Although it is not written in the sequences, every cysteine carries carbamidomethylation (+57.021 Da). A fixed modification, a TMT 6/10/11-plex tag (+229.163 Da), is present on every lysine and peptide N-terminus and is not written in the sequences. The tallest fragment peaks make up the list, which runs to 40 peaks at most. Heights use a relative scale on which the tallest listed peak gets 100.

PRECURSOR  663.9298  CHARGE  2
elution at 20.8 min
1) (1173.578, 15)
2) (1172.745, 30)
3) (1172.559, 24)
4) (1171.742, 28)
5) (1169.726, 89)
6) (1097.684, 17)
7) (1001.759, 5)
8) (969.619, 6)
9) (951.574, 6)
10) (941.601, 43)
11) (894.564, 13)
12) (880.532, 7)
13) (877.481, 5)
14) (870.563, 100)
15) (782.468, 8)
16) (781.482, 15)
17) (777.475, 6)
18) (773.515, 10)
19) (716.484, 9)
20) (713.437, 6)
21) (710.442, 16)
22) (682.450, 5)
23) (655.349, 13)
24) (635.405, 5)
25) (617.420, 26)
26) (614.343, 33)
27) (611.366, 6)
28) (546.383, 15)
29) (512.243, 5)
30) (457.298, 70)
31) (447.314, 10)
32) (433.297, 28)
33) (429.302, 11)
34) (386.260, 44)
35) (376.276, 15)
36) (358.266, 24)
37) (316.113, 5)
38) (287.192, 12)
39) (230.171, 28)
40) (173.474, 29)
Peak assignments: y1 +K (376.276), y2 +G (433.297), y3 +L (546.383), y4 +A (617.420), y5 +V (716.484), y6 +G (773.515), y7 +P (870.563), y8 +A (941.601), b1 +G (287.192), b2 +V (386.260), b3 +A (457.298), b5 +PG (611.366), b6 +V (710.442), b7 +A (781.482), b8 +L (894.564), b9 +G (951.574), a2 (358.266), a3 (429.302), a6 (682.450), cleaved tag (230.171)
Leading candidate: GVAPGVALGK
Certainty: firm
Modified residues: only the fixed ones
Chemical formula: C55[13C]8H109N13[15N]2O15
Calculated mass: 1325.8437 Da
Backbone bonds with an ion: 9 of 9
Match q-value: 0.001
Protein match: Uncharacterized protein (CHLRE_16g691450v5, A0A2K3CSK3)
Organism: Chlamydomonas reinhardtii

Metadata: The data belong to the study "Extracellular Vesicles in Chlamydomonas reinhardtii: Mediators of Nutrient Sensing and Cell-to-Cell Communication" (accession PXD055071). In terms of species, the sample is from Chlamydomonas reinhardtii. The sample: material: extracellular vesicles from culture medium. Digestion of the proteins employed trypsin. Acquired on Orbitrap Fusion with HCD.